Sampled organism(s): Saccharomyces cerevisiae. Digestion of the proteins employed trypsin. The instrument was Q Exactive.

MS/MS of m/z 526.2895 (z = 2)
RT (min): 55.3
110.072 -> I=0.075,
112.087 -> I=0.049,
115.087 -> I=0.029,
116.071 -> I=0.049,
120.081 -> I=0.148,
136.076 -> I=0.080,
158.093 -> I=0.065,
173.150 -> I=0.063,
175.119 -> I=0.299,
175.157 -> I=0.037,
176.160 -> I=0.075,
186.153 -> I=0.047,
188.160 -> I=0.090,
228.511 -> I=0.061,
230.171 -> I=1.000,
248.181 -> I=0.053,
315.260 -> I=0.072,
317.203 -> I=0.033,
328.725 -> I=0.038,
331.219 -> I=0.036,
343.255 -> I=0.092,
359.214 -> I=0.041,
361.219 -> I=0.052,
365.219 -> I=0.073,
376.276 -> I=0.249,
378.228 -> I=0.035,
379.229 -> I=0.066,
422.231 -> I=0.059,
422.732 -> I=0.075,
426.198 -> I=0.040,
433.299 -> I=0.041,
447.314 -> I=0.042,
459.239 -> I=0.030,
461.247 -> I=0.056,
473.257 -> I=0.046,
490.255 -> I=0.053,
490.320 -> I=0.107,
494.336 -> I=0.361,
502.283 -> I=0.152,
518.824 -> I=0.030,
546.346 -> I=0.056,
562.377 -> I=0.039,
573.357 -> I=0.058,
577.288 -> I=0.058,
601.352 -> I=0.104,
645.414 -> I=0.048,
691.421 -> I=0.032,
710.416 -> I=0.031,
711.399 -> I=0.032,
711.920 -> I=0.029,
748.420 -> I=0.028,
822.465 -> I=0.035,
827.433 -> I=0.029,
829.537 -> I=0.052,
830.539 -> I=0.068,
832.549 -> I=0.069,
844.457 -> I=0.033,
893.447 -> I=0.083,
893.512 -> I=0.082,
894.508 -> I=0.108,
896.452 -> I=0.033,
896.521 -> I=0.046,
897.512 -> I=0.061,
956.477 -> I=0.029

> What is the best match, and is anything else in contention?
[TMT6plex]-SANVFER
Match confidence: 0.95

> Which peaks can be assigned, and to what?
175.12	y1 +R
317.20	b1 +[TMT6plex]-S
502.28	b3 +AN
601.35	b4 +V
748.42	b5 +F
158.09	y1-NH3
573.36	a4
112.09	imm R-NH3
120.08	imm F
230.17	whole tag

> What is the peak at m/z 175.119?
That's y1 at m/z 175.119, in other words the last residue (R), charge 1+.

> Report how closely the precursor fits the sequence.
Calc. m/z 526.2903, error -1.6 ppm.

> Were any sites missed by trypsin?
Count: 0.

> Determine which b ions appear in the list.
b1, b3, b4 and b5.